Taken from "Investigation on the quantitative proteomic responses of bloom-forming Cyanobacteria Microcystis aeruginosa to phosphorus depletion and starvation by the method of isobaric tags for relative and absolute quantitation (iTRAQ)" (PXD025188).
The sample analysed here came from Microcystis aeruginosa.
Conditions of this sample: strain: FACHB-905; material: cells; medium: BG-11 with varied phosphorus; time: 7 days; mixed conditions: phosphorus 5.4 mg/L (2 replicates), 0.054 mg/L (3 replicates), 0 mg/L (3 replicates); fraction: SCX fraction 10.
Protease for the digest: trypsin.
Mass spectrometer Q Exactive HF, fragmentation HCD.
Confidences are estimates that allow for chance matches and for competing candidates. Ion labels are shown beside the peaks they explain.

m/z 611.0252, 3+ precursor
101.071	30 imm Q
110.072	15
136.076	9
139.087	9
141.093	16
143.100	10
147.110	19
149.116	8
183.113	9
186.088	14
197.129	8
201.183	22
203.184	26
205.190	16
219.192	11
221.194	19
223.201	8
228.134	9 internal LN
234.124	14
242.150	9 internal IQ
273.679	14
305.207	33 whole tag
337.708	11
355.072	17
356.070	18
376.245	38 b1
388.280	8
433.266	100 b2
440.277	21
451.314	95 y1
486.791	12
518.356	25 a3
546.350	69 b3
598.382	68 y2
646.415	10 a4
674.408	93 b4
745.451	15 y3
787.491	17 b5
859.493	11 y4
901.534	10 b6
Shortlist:
  (itraq8)-AGIQLNANFFK(itraq8) [0.99]
Formula: C71[13C]14H135N21[15N]2O21; Calculated mass: 1830.0613 Da; Precursor error: -4.1 ppm; Backbone bonds with an ion: 10 of 10; Order taken from the database: none